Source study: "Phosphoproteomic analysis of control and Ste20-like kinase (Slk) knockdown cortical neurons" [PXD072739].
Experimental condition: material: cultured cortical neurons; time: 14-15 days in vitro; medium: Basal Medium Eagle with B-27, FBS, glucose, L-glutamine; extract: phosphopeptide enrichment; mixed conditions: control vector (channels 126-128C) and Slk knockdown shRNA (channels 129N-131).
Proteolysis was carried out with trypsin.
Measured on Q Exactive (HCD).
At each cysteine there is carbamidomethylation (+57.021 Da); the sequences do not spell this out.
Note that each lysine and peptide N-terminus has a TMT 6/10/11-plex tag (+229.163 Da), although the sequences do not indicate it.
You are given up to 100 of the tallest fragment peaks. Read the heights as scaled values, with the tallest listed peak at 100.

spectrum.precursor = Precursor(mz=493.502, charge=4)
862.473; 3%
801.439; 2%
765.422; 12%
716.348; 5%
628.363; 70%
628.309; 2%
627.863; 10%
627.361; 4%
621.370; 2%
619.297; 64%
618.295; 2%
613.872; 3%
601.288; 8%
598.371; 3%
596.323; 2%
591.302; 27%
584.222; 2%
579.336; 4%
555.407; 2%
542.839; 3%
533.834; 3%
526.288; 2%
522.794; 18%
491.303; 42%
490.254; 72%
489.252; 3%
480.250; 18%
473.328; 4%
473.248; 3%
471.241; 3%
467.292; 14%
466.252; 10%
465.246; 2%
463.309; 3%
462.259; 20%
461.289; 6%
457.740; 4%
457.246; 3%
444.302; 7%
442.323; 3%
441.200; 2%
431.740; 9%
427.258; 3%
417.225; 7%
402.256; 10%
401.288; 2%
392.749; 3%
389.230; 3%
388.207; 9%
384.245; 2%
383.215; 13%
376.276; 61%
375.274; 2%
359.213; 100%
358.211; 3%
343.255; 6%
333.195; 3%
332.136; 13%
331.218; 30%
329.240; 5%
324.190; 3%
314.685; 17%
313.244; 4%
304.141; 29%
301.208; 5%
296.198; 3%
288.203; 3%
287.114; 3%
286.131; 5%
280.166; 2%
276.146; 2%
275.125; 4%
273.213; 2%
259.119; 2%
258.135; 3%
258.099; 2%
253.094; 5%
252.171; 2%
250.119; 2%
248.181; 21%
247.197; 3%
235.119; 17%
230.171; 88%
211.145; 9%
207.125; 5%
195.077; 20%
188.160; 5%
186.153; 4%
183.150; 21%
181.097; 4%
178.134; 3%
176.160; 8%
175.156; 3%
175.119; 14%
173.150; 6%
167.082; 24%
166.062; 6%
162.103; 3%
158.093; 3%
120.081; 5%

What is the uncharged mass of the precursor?
1969.979 Da; that is (m/z − 1.00728) times 4.

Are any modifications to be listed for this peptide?
Yes, the peptide is modified: phosphorylation on S7.

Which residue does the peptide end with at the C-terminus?
Lysine, i.e. K.

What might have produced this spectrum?
EMEPLLS(+79.97)PHHDK 99%

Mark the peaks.
359.21 -> b1; 230.17 -> whole tag; 490.25 -> b2; 628.36 -> y3; 619.30 -> b3; 376.28 -> y1; 491.30 -> y2; 331.22 -> a1; 591.30 -> a3; 183.15 -> int. PL-CO; 462.26 -> a2; 522.79 -> y7-H3PO4 2+; 314.69 -> y3 2+; 235.12 -> int. PH; 383.22 -> y4 2+; 765.42 -> y4; 627.86 -> y9-H3PO4 2+; 466.25 -> y6-H3PO4 2+; 431.74 -> y5 2+; 211.15 -> int. PL; 601.29 -> b3-H2O; 253.09 -> int. HD; 716.35 -> b4; 207.13 -> int. PH-CO; 579.34 -> y8-H3PO4 2+; 275.13 -> int. HH; 862.47 -> y5

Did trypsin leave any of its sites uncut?
No.